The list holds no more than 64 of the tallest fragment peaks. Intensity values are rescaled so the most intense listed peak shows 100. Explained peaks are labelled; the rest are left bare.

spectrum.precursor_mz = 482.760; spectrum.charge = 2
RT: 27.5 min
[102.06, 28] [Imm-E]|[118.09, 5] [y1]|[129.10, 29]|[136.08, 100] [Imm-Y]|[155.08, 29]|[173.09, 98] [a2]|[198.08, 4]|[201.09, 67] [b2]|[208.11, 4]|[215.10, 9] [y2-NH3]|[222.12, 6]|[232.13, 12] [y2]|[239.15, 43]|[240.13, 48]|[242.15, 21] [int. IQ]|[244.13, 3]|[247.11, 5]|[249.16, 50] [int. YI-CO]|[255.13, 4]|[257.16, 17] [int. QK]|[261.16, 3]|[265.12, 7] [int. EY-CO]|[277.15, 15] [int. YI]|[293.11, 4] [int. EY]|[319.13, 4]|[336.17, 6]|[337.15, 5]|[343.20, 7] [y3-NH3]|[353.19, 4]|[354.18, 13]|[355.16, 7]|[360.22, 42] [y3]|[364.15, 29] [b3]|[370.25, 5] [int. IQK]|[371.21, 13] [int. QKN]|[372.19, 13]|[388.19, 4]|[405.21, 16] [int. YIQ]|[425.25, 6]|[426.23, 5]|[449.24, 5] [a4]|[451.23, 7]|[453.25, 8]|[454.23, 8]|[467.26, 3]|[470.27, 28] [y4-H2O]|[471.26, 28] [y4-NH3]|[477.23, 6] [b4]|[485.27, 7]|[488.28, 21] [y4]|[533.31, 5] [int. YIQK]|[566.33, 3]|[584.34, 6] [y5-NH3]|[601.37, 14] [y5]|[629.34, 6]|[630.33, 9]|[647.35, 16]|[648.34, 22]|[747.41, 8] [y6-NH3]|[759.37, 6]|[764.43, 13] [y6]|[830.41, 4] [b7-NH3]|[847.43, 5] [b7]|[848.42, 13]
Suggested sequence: AEYIQKNV
Conf.: high, 99%
Modified residues: none | Theoretical neutral mass: 963.5025 Da | Backbone bonds with an ion: 6 of 7 | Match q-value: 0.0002 | Protein: Proteasome subunit beta type-2 (PSMB2, P49721) | Location: 57-64 | Measured neutral mass: 963.505 Da | Stretches of unproven order: A1-E2

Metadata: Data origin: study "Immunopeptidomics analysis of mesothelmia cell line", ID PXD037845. Organism of origin: Homo sapiens. The peptides went into the measurement without being digested by a protease. Data were collected on Orbitrap Fusion.